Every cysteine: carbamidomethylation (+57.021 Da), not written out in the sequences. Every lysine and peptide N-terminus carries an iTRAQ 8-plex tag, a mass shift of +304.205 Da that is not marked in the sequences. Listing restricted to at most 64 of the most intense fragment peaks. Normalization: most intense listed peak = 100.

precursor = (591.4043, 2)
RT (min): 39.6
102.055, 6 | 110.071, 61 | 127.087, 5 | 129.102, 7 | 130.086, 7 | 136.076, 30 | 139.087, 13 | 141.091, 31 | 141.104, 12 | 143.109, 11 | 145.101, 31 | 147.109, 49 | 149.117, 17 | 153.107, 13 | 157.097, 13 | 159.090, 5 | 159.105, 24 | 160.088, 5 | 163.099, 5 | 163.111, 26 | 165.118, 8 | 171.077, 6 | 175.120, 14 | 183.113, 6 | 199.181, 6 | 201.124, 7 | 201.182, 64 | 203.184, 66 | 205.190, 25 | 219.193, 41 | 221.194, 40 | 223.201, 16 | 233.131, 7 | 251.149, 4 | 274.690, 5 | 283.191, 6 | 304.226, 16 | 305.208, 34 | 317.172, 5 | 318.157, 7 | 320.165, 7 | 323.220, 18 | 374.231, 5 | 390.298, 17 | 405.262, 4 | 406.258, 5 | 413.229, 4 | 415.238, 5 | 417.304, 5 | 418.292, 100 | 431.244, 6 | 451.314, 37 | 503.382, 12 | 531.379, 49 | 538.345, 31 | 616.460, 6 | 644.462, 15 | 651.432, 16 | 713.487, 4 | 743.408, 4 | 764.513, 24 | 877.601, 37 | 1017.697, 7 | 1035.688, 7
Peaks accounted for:
* 418.292 = b1
* 110.071 = immonium H
* 531.379 = b2
* 538.345 = y4
* 764.513 = y6
* 390.298 = a1
* 651.432 = y5
* 644.462 = b3
* 175.120 = y1
* 503.382 = a2
* 616.460 = a3
Best candidate: LIILHLR
Match confidence: doubtful
Other candidates: LLLLHIR [doubtful]; LLLIHIR [doubtful]
Measured neutral mass: 1180.794 Da

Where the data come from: The sample under study is from Capra hircus. Experimental condition: strain: Anhui white goat; material: ovary; itraq mix: prepubertal and pubertal ovaries. Peptides were produced with trypsin as the protease. Instrument for these spectra: Q Exactive HF.